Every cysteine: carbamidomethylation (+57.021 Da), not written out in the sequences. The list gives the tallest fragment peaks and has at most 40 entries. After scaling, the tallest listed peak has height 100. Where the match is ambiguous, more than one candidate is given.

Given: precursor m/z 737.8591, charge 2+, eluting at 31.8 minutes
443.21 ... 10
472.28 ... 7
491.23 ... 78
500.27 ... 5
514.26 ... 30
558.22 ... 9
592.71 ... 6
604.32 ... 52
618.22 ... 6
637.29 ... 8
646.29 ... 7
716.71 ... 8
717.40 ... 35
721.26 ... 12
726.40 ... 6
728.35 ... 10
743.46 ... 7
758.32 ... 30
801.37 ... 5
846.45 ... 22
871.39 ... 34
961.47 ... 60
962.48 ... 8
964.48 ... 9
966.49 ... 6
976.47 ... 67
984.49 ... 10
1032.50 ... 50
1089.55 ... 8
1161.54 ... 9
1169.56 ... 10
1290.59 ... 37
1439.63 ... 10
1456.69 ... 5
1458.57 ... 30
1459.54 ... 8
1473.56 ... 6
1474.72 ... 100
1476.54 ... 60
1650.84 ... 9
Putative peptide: ALEEADELIGQMR [very strong]
Intensity explained: 51%
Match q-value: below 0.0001
Protein: t-SNARE coiled-coil homology domain-containing protein (PDIGIT_LOCUS1548, A0A9W4U486)
Protein positions: 53-65
Residues the ladder does not order: A1-L2, G10-Q11, M12-R13
Matched peaks: y4 = 491.23 | y5 +I = 604.32 | y6 +L = 717.40 | y7 +E = 846.45 | y8 +D = 961.47 | y9 +A = 1032.50 | y10 +E = 1161.54 | y11 +E = 1290.59 | b4 = 443.21 | b7 +ADE = 758.32 | b8 +L = 871.39 | b9 +I = 984.49 | b11 +GQ = 1169.56 | y11-NH3++ = 637.29 | b9-H2O = 966.49

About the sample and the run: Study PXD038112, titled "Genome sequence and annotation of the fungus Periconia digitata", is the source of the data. Material from Periconia digitata was analysed. Sample details: strain: Y3 (CNCM I-4278); material: mycelium. The protease used was trypsin. The mass spectrometer used for acquisition was timsTOF Pro.